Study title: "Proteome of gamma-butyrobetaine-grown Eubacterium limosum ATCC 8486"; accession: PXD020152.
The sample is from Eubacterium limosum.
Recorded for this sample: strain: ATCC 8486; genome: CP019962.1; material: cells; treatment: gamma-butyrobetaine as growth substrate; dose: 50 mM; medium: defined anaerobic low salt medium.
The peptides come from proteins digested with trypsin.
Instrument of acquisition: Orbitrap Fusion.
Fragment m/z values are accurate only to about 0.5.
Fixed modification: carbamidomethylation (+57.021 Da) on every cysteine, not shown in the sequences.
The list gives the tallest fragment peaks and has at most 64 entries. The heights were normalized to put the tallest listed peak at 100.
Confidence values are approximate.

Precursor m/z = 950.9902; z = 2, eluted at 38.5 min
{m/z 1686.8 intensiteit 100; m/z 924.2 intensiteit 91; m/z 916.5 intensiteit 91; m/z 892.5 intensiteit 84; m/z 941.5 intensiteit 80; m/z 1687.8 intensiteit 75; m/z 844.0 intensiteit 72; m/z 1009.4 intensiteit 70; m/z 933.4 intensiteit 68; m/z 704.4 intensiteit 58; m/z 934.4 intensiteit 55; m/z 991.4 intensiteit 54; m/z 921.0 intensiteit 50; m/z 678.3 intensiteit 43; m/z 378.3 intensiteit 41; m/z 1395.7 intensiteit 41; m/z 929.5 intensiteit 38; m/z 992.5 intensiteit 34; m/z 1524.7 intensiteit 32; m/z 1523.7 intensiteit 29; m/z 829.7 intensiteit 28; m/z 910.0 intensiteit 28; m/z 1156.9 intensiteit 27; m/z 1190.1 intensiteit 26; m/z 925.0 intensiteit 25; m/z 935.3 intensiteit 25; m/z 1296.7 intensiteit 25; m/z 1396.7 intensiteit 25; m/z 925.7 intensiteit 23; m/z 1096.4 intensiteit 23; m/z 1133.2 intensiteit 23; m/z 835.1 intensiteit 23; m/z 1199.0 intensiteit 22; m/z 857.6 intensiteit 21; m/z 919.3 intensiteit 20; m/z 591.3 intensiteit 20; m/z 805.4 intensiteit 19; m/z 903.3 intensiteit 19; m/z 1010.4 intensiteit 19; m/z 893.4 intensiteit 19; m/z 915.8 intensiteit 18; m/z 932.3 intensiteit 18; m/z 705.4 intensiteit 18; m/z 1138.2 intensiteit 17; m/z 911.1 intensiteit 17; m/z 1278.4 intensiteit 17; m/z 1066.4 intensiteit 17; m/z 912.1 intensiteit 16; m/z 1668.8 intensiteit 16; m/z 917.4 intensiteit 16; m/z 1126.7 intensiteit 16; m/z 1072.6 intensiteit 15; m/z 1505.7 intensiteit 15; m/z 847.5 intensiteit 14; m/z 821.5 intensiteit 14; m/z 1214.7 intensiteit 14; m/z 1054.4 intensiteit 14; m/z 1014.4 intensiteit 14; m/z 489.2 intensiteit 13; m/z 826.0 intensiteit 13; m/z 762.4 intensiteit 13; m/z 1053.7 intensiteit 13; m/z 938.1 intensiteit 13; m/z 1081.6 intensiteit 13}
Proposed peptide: ENLKDYFVSSLVQYPV
Confidence in the match: very strong
Precursor error: +2.1 ppm; Intensity explained: 45%; Bonds covered: 8 of 15; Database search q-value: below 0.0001; Protein: Adenine phosphoribosyltransferase (apt, A0AAC9W333); Species: Eubacterium limosum; Precursor neutral mass: 1899.966 Da
Marked peaks: 378.3 y3, 805.4 y7, 892.5 y8, 991.4 y9, 829.7 y14^2+, 1009.4 b8, 1096.4 b9, 1296.7 b11, 1395.7 b12, 1523.7 b13, 762.4 b13^2+, 1686.8 b14, 844.0 b14^2+, 489.2 y4-NH3, 1505.7 b13-H2O, 1668.8 b14-H2O, 941.5 precursor-H2O^2+, 992.5 y9 isotope, 1010.4 b8 isotope, 1396.7 b12 isotope, 1524.7 b13 isotope, 1687.8 b14 isotope